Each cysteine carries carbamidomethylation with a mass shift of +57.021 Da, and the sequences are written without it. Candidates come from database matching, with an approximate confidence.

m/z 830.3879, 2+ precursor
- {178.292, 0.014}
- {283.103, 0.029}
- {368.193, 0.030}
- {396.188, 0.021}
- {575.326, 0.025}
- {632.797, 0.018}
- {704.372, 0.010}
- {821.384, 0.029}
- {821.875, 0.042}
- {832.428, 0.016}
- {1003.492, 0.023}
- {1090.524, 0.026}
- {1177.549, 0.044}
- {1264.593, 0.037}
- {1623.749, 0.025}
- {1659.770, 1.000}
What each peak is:
ion	m/z
y5+	575.33
y6+	704.37
y7+	832.43
y9+	1003.49
y10+	1090.52
y11+	1177.55
y12+	1264.59
y12++	632.80
b3+	283.10
b4+	396.19
a4+	368.19
parent-H2O++	821.38
parent-NH3++	821.88
parent+	1659.77
Candidate peptides: {"[Gln->pyro-Glu]-QGNLSSSGNQEGSQKR": "99%"}
Theoretical neutral mass: 1658.7608 Da
Precursor error: +0.2 ppm
Matched intensity: 97%
Backbone bonds with an ion: 8 of 15
Neutral mass: 1658.761 Da
Residues whose order the peaks leave open: Q1-N3, G8-N9, G12-R16

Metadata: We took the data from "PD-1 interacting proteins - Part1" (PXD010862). Biological source: Mus musculus. Conditions of this sample: material: CD4+ effector T cells; extract: Strep-Tactin affinity purification of PD-1 complexes. The proteins had been digested by trypsin. Which instrument? Orbitrap Fusion Lumos. The peak lists were processed by MaxQuant, which moves fragments of known charge to their 1+ m/z.